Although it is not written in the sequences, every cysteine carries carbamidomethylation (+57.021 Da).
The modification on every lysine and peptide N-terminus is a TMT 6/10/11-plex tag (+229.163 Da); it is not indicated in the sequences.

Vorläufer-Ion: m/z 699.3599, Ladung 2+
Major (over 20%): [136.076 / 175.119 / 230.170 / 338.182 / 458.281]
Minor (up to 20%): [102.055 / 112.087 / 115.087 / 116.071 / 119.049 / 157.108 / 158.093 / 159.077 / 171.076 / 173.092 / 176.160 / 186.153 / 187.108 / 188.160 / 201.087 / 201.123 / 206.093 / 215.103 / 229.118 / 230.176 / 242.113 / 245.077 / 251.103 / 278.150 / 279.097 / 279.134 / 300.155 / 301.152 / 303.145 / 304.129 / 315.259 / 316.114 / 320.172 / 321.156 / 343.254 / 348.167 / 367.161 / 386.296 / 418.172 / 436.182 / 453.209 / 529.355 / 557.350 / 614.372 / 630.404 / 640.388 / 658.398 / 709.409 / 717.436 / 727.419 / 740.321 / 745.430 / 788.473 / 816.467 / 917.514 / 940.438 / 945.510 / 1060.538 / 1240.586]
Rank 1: LDVTSAEDYR 99%
Modifications: only the fixed ones
Formula: C57[13C]4H97N14[15N]O22
Monoisotopic mass: 1396.7037 Da
Bonds covered: 9 of 9
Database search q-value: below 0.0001
Fragment annotation: immonium E at 102.055, immonium R-17 at 112.087, immonium Y at 136.076, y1-18 at 157.108, y1-17 at 158.093, int. SA at 159.077, int. AE-28 at 173.092, y1 at 175.119, int. DV-28 at 187.108, int. AE at 201.087, int. VT at 201.123, int. DV at 215.103, intact tag at 230.170, int. ED at 245.077, int. DY-28 at 251.103, int. DY at 279.097, a1 at 315.259, int. AED at 316.114, y2-18 at 320.172, y2-17 at 321.156, y2 at 338.182, b1 at 343.254, y3-17 at 436.182, y3 at 453.209, b2 at 458.281, a3 at 529.355, b3 at 557.350, a4 at 630.404, b4-18 at 640.388, b4 at 658.398, a5 at 717.436, b5-18 at 727.419, y6 at 740.321, b5 at 745.430, a6 at 788.473, b6 at 816.467, a7 at 917.514, y8 at 940.438, b7 at 945.510, b8 at 1060.538

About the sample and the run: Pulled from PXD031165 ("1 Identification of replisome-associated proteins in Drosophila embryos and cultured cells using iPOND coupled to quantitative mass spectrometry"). The sample was sourced from Drosophila melanogaster. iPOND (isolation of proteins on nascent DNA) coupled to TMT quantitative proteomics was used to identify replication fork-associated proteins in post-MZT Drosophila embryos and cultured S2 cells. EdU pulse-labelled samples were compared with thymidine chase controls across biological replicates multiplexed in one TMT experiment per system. EdU pulse (about 10 min) or thymidine chase (30 min), formaldehyde fixation, click biotinylation, streptavidin capture; trypsin digestion, TMT10plex labelling, MudPIT LC-MS/MS on Exploris 480 (embryos) or Q Exactive HF (S2 cells), Proteome Discoverer search results. Experimental condition: material: whole embryos; time: 3-5 h after egg laying (post-MZT); extract: iPOND streptavidin pull-down of EdU-labelled nascent chromatin; multiplexed conditions: EdU pulse and thymidine chase replicates. The enzyme used for digestion was trypsin. The technique used to fragment the peptides was HCD.